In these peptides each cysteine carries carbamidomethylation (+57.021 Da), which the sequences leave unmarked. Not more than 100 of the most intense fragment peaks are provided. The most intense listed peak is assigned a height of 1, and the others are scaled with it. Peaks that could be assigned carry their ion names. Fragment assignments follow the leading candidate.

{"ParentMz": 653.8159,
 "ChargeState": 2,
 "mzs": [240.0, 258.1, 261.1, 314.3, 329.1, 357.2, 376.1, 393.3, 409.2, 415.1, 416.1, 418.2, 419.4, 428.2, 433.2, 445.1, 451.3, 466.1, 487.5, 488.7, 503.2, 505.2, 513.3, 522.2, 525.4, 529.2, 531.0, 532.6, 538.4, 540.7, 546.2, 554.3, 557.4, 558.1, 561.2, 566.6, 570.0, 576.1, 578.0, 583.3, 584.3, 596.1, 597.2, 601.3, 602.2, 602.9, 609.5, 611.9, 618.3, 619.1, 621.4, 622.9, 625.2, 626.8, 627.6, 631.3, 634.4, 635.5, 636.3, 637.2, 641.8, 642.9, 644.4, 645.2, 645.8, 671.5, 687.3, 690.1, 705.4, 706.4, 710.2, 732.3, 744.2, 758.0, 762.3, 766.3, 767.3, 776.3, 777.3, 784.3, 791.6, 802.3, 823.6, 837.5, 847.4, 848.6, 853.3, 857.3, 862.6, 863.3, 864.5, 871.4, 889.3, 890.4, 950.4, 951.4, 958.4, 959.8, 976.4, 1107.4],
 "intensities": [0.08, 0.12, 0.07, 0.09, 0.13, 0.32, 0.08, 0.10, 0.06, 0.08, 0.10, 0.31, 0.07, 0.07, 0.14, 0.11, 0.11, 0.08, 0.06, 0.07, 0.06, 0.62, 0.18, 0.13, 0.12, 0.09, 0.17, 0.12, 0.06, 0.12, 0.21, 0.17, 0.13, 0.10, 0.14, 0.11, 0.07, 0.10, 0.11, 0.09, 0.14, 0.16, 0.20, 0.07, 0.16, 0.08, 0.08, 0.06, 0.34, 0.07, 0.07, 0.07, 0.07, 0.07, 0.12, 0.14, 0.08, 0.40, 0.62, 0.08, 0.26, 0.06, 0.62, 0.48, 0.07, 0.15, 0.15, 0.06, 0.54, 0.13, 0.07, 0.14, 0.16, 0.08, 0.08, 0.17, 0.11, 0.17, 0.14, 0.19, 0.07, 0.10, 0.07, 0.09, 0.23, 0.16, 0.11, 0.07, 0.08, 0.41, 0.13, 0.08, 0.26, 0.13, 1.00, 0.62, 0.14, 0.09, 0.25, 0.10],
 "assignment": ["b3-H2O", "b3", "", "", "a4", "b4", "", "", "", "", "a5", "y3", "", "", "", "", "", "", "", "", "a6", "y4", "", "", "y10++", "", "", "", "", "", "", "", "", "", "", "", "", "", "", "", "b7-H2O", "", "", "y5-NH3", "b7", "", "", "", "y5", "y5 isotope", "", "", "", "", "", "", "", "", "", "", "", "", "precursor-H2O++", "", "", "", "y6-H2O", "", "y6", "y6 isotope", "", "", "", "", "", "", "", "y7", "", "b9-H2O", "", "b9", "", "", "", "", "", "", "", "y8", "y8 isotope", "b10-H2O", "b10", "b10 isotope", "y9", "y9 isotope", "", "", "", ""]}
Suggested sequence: ADAVSSASISNER - confident, 99%
Elemental formula: C51H87N17O23; Calculated monoisotopic mass: 1305.6161 Da; Precursor mass error: +0.9 ppm; Matched intensity: 44%; Bond coverage: 8 of 12; Protein match: Ferredoxin--nitrite reductase, chloroplastic (KP509_19G051000, A0A8T2SM98); Residues: 82-94; Taxon: Ceratopteris richardii; Measured neutral mass: 1305.617 Da; Specificity: one end was not made by the enzyme

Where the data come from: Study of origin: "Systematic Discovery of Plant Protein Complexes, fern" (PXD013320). Material from Ceratopteris richardii was analysed. Frozen fronds powdered, extracted in Tris/NaCl/NP40 buffer, fractionated by SEC (BioSep SEC-s4000), SP3 bead digestion with trypsin, C18 desalting, Orbitrap Fusion data-dependent CID, 75 min gradient. The proteins were cleaved with trypsin. Which instrument? Orbitrap Fusion. Expect fragment mass errors of up to 0.5 m/z.